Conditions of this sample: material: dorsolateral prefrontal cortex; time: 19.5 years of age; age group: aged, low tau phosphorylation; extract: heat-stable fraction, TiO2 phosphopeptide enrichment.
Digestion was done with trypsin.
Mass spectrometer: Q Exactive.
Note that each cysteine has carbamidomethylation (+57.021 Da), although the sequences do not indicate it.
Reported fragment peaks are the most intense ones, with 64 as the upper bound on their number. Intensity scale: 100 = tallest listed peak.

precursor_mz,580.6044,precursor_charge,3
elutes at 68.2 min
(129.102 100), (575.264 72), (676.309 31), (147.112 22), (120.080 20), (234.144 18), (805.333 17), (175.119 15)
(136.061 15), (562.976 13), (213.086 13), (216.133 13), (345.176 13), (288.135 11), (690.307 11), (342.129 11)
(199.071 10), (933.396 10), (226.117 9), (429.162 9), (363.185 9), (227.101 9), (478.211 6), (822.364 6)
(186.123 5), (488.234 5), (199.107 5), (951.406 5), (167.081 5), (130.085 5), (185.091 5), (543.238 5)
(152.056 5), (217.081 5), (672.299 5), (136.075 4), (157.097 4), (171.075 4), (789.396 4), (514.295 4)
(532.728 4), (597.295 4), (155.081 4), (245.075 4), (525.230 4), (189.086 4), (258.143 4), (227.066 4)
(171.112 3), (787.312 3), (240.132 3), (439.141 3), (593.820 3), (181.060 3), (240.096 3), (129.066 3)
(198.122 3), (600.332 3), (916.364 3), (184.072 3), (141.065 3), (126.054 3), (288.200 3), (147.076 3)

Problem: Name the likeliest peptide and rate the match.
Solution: EDSKTFDQLTPDESK
Chance of being right: 0.99
Not ruled out: none close

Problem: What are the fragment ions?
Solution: imm(F) (120.080), y1-H2O (129.102), y1-NH3 (130.085), y1 (147.112), TP-CO internal (171.112), PD-CO internal (185.091), TP internal (199.107), PD internal (213.086), y2-H2O (216.133), a2 (217.081), b2-H2O (227.066), y2 (234.144), b2 (245.075), y5²⁺ (288.135), PDE internal (342.129), y3-H2O (345.176), y3 (363.185), PDES internal (429.162), y4 (478.211), b5-H2O (543.238), y5 (575.264), y6 (676.309), b6-H2O (690.307), y7 (789.396), b7-H2O (805.333), b8-H2O (933.396), b8 (951.406)

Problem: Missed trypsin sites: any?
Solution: 1 missed: after K4.

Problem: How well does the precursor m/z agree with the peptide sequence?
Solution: Taking 580.6039 as the calculated m/z, the error equals +0.9 ppm.

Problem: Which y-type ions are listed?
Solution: y1, y2, y3, y4, y5, y6 and y7.